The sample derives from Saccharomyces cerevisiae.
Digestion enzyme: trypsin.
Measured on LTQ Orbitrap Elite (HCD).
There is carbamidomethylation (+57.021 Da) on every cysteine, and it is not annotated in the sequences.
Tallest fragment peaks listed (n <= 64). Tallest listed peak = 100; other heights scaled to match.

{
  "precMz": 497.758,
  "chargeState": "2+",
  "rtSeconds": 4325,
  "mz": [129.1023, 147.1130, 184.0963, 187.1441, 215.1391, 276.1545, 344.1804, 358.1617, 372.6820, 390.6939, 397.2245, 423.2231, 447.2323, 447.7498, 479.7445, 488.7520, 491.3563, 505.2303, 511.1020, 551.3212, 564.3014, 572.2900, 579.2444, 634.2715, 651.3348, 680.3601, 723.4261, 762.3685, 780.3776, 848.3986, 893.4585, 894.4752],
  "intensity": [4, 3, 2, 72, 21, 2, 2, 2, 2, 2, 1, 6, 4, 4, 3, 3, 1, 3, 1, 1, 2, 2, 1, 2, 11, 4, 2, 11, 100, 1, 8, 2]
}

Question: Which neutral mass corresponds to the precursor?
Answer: The value is 993.501 Da, the product of (m/z − 1.00728) and 2.

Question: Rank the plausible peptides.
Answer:
- TIEK[+100.0160]FEK | confident

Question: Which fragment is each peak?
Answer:
129.1023 → y1-H2O
147.1130 → y1
187.1441 → a2
215.1391 → b2
276.1545 → y2
344.1804 → b3
358.1617 → internal EK[+100.0160]
390.6939 → y5^2
423.2231 → y3
447.2323 → y6^2
488.7520 → precursor-H2O^2
505.2303 → internal EK[+100.0160]F
572.2900 → b4
634.2715 → internal EK[+100.0160]FE
651.3348 → y4
762.3685 → y5-H2O
780.3776 → y5
848.3986 → b6
893.4585 → y6

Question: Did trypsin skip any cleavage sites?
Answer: None present.

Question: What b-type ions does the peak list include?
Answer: b2, b3, b4 and b6.